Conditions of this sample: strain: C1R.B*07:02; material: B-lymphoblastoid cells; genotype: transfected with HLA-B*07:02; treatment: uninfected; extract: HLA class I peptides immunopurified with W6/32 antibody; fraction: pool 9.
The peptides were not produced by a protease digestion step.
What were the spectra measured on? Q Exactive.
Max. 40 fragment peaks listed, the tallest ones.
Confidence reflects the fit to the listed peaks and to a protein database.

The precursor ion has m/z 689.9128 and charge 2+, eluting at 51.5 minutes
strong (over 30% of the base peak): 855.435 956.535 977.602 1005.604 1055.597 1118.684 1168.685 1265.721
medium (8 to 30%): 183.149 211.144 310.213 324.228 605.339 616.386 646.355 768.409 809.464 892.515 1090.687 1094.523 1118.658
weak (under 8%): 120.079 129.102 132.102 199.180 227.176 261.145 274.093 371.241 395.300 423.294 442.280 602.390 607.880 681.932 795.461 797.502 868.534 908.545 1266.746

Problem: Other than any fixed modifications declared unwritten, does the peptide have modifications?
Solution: Negative.

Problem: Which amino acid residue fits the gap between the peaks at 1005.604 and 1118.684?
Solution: The two peaks differ by 113.080; this matches leucine or isoleucine (L/I), residue mass 113.084.

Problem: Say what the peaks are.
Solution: {"1005.604": "b9", "1118.684": "b10", "1055.597": "y9", "956.535": "y8", "1265.721": "y11", "1168.685": "y10", "977.602": "a9", "1090.687": "a10", "211.144": "b2", "809.464": "y7", "183.149": "a2", "324.228": "b3", "310.213": "internal PIV", "616.386": "b11^2", "423.294": "b4", "261.145": "y2", "227.176": "internal LI", "797.502": "b7", "199.180": "internal LI-CO", "868.534": "b8", "395.300": "a4", "120.079": "immonium F", "607.880": "b11-NH3^2"}

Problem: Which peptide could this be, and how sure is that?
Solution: LPIVFARAHLIE, high, 99%

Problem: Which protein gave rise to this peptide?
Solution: Leptin receptor overlapping transcript-like 1 (LEPROTL1, O95214), residues 84 to 95.

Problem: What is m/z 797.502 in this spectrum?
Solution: m/z 797.502 = b7; the first 7 residues (LPIVFAR), charge 1+.

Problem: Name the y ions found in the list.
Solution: y2, y7, y8, y9, y10 and y11.